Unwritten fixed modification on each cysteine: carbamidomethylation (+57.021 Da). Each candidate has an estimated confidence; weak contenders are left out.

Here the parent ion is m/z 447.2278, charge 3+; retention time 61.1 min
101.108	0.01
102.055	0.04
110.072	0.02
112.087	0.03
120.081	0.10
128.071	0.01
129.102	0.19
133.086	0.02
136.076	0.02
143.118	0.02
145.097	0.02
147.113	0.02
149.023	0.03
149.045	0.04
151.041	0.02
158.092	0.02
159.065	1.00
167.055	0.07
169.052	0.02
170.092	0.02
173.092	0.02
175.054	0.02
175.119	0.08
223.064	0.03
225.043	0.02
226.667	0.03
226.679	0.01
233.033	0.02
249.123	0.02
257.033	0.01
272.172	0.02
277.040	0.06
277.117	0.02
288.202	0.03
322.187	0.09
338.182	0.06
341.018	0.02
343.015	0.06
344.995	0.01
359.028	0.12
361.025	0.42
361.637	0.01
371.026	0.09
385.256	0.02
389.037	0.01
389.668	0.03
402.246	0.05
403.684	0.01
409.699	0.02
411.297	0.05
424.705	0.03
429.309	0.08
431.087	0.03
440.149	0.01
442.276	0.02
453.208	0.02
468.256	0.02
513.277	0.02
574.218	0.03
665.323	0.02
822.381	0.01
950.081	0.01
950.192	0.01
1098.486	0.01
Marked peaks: y1 +R at 175.119; y2 +L at 288.202; y3 +N at 402.246; y6 +M(diox)EQ at 822.381; y8 +FE at 1098.486; y1-NH3 at 158.092; y4-NH3 at 513.277; imm K at 101.108; imm E at 102.055; imm R-NH3 at 112.087; imm F at 120.081
Hits:
  IKFEM(diox)EQNLR | 0.40
Observed mass: 1338.662 Da

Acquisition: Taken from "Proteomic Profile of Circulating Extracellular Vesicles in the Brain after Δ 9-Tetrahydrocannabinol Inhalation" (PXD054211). In terms of species, the sample is from Rattus norvegicus. The study asks whether inhaled delta-9-tetrahydrocannabinol (THC) changes the protein cargo of extracellular vesicles circulating in rat cerebrospinal fluid. Male and female rats received acute (single 1 h session) or chronic (14 days) aerosolized THC or vehicle; CSF from 3 rats of the same sex and treatment was pooled per sample and EVs were analysed by label-free proteomics. Experimental condition: strain: Wistar; material: cerebrospinal fluid extracellular vesicles; extract: size-exclusion EV isolation, RIPA lysis, tryptic digest. Proteins were digested with trypsin. Data acquired on Q Exactive HF-X.